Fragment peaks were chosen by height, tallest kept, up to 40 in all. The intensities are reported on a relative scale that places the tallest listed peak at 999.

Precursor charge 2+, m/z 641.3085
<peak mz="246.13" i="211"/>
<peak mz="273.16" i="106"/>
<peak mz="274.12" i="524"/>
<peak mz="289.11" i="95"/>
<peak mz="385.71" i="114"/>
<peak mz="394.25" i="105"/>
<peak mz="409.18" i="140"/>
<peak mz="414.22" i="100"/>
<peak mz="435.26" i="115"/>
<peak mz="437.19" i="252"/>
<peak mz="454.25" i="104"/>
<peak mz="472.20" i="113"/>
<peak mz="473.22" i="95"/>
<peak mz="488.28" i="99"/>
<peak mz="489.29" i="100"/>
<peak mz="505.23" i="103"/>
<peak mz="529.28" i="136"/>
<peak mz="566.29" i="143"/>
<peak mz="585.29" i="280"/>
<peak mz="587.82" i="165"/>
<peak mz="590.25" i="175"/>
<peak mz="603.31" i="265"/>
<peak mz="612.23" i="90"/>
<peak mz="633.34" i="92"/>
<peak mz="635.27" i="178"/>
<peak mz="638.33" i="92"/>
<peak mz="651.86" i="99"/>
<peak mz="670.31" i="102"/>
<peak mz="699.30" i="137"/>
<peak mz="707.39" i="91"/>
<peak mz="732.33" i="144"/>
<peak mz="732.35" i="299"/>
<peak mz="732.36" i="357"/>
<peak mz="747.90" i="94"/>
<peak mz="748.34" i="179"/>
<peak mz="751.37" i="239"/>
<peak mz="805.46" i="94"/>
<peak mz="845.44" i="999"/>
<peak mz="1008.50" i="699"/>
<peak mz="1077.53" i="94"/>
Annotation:
488.28 → y4+
603.31 → y5+ +D
732.35 → y6+ +E
845.44 → y7+ +L
1008.50 → y8+ +Y
274.12 → b2+ +SW
437.19 → b3+ +Y
414.22 → y7-H2O++
246.13 → a2+
409.18 → a3+
Possible identities:
  SWYLEDNINK	0.99
Molecular formula: C58H84N14O19 | Calculated monoisotopic mass: 1280.6037 Da | Bond coverage: 5 of 9 | Observed mass: 1280.602 Da

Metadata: The protein sample was treated with trypsin for digestion.